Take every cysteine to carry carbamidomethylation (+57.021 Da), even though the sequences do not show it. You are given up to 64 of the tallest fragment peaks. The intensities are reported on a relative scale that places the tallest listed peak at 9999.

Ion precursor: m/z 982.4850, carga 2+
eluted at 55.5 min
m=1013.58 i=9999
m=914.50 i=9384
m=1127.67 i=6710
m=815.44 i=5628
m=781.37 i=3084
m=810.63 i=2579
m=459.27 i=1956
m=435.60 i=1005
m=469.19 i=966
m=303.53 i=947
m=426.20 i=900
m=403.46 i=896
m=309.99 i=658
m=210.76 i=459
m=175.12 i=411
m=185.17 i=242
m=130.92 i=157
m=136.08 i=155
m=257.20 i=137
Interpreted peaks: {"y1 +R": 175.12, "y4 +GVQ": 459.27, "y7 +LQD": 815.44, "y8 +V": 914.50, "y9 +V": 1013.58, "immonium Y": 136.08}
Suggested sequence: YTDEEAELVVLQDGVQR, probability 90%
Elemental formula: C84H134N22O32
Theoretical neutral mass: 1962.9535 Da
Bonds covered: 5 of 16
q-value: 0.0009
Protein match: Protease Do-like PDZ domain-containing protein (CHLRE_13g579901v5, A0A2K3D0A8)
Observed mass: 1962.955 Da
Residues whose order the peaks leave open: Y1-L8, L11-D13, G14-Q16

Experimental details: Sample: Chlamydomonas reinhardtii. Experimental condition: material: cells, membrane-enriched pellet; treatment: control (UV-B blocked); time: 16 h; medium: High Salt Medium. The enzyme used for digestion was trypsin. The data come from Q Exactive HF.